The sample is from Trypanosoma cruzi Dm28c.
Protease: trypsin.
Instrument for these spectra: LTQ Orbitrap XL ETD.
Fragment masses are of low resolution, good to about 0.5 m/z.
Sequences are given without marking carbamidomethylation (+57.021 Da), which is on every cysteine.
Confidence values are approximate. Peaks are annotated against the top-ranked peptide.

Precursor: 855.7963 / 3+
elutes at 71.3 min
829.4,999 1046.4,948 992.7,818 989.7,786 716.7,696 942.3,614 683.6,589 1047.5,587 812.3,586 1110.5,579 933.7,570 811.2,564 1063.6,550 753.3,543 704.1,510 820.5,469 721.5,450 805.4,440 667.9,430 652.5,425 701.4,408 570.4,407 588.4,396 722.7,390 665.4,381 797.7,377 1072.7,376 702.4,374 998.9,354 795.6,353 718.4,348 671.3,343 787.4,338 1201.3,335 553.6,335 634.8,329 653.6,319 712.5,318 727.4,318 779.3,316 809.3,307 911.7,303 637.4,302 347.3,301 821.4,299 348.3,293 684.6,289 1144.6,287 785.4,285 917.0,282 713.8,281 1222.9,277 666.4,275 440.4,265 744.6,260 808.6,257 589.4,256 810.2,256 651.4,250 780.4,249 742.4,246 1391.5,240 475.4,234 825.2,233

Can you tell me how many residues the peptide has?
Peptide length = 23 residues.

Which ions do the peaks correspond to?
347.3 (y3 +TVK), 475.4 (y4 +Q), 588.4 (y5 +L), 992.7 (y8 +YLQ), 1063.6 (y9 +A), 704.1 (y12++ +PFV), 942.3 (y17++), 998.9 (y18++ +L), 570.4 (b5), 683.6 (b6 +L), 1072.7 (b10), 787.4 (b15++), 989.7 (b18++ +YLQ), 1046.4 (b19++ +L), 1110.5 (b20++ +Q), 1201.3 (b22-H2O++), 684.6 (b6 isotope)

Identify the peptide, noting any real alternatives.
LTQNILGNAM[+15.9949]SPFVAYLQLQTVK - 99%

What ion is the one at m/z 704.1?
m/z 704.1, ion y12++, the last 12 residues (PFVAYLQLQTVK), charge 2+.

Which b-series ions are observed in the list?
b5, b6, b10, b15, b18, b19 and b20.

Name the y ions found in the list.
y3, y4, y5, y8, y9, y12, y17 and y18.